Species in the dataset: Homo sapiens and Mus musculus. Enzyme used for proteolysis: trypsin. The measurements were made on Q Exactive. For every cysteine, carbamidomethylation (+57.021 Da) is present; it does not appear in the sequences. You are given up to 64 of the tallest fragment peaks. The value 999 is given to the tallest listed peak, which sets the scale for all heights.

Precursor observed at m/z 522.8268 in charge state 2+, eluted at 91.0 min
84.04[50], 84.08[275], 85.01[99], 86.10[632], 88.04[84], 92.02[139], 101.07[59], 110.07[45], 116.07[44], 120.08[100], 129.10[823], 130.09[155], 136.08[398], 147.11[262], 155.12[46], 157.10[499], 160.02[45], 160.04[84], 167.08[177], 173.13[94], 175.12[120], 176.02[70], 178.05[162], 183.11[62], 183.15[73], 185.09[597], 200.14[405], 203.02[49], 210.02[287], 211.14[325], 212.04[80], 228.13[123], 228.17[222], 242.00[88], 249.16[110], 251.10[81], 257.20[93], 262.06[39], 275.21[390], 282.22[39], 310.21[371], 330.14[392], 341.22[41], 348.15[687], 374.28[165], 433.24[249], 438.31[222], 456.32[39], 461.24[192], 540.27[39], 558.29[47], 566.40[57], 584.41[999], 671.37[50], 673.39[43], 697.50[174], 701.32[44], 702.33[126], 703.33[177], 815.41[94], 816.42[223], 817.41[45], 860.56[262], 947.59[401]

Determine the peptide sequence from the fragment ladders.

Precursor record: m/z 522.8268 | charge 2+ | neutral mass 1043.639 Da.

Stepping through the y ions from the C-terminus, beginning from water plus a proton (19.018):
y1 147.11: +128.09 = K
y2 275.21: +128.10 = K
y3 374.28: +99.07 = V
y5 584.41: +210.13 = maybe L/I + P; order not shown
y6 697.50: +113.09 = L/I
y7 860.56: +163.06 = Y
y8 947.59: +87.03 = S
Remainder from the last y ion to MH+: 97.06 = P

b ladder, read from the N-terminal end, beginning with a proton (1.007):
b2 185.09: +184.08 = maybe P + S; order not shown
b3 348.15: +163.06 = Y
b4 461.24: +113.09 = L/I
b5 558.29: +97.05 = P
b6 671.37: +113.08 = L/I
From the final b ion to the whole peptide (MH+ minus water): 355.27 = an open gap

PSYIPLVKK, calculated mass 1043.638 Da, is the peptide that was matched. Caveat: nothing in these steps tells L from I.

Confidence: high, 99%
What each peak is: y5 = 584.41 | y1-H2O = 129.10 | b3 = 348.15 | imm(L/I) = 86.10 | b2 = 185.09 | a2 = 157.10 | y8 = 947.59 | imm(Y) = 136.08 | b3-H2O = 330.14 | y2 = 275.21 | int PLV = 310.21 | int IP = 211.14 | imm(K-NH3) = 84.08 | y1 = 147.11 | y7 = 860.56 | a4 = 433.24 | int VK = 228.17 | int PLVK = 438.31 | b4 = 461.24 | b2-H2O = 167.08 | y6 = 697.50 | y3 = 374.28 | y1-NH3 = 130.09 | y2-H2O = 257.20 | int SY = 251.10 | int IP-CO = 183.15 | b6 = 671.37 | b5 = 558.29